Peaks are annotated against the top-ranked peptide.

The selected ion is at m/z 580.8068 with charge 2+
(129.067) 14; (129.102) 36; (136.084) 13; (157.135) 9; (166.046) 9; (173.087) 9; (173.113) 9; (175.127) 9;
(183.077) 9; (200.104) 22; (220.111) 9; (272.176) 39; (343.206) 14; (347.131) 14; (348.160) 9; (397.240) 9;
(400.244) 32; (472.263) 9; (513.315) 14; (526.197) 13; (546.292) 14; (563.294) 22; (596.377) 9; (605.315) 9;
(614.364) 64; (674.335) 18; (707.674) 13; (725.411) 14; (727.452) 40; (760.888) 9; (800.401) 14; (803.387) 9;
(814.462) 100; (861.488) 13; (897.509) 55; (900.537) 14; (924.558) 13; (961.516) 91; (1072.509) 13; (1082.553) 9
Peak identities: y2 at 272.18 | y4 at 513.32 | y5 at 614.36 | y6 at 727.45 | y8 at 961.52 | b2 at 200.10 | y8-H2O 2+ at 472.26 | b2-NH3 at 183.08 | M[+15.9949]SL internal at 348.16
Peptide: AQM[+15.9949]SLTIQPR (very high)
Mods: oxidation on M3; Mass error: -2.5 ppm; Intensity explained: 35%; Cleavages seen: 5 of 9; Organism: Cyprinus carpio

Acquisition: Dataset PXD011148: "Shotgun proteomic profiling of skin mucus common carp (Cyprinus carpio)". Sample origin: Cyprinus carpio. Sample conditions: material: skin mucus; treatment: Ichthyophthirius multifiliis exposure by cohabitation; time: 9 days post-exposure; group: exposed 9 days. The sample was digested using trypsin. Tandem mass spectra were obtained on TripleTOF 5600.